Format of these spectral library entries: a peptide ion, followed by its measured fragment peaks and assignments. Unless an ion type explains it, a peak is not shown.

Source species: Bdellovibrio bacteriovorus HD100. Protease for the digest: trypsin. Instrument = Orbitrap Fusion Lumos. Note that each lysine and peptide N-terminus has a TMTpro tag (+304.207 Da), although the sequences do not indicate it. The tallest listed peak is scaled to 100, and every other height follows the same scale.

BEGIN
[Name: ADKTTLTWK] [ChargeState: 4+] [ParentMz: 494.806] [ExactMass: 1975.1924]
mz         rel_int    Ion
159.092    26         imm. W
305.214    16         intact tag
310.690    16         y2-NH3++
376.251    8          b1+
451.320    100        y1+
462.294    35         b3++
491.277    10         b2+
512.817    18         b4++
554.334    23         b5-H2O++
563.341    45         b5++
619.883    9          b6++
637.399    28         y2+
661.404    29         b7-H2O++
738.446    12         y3+
END
P(correct): 0.99

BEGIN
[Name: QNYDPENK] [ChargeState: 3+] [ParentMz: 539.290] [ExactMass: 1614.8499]
mz         rel_int    Ion
136.076    71         imm. Y
227.103    27         int(PE)
279.098    11         int(YD)
305.214    56         intact tag
387.230    12         y4-H2O++
396.233    23         y4++
405.279    14         a1+
433.272    84         b1+
451.319    88         y1+
519.321    22         a2+
547.315    100        b2+
565.362    93         y2+
682.385    17         a3+
694.405    43         y3+
710.380    18         b3+
791.461    44         y4+
808.384    10         b4-NH3+
825.404    78         b4+
END
P(correct): 0.99

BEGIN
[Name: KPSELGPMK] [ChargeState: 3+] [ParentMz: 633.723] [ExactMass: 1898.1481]
mz         rel_int    Ion
305.214    30         intact tag
340.211    14         y3++
369.261    72         b1++
451.320    60         y1+
461.305    11         b3++
525.825    73         b4++
582.357    39         y2+
610.877    35         b6++
679.412    63         y3+
709.524    9          a1+
724.927    12         b8++
736.434    93         y4+
737.519    48         b1+
849.519    28         y5+
978.572    11         y6+
1050.649   13         b4+
1162.644   100        y8+
END
P(correct): 0.99

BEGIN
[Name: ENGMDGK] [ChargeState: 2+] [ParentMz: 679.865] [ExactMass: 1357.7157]
mz         rel_int    Ion
305.214    30         intact tag
434.255    39         b1+
451.319    22         y1+
508.340    100        y2+
548.298    14         b2+
605.321    16         b3+
623.367    10         y3+
670.857    17         prec-H2O++
671.350    22         prec-NH3++
736.362    15         b4+
754.406    10         y4+
811.428    28         y5+
851.387    77         b5+
925.473    17         y6+
END
P(correct): 0.99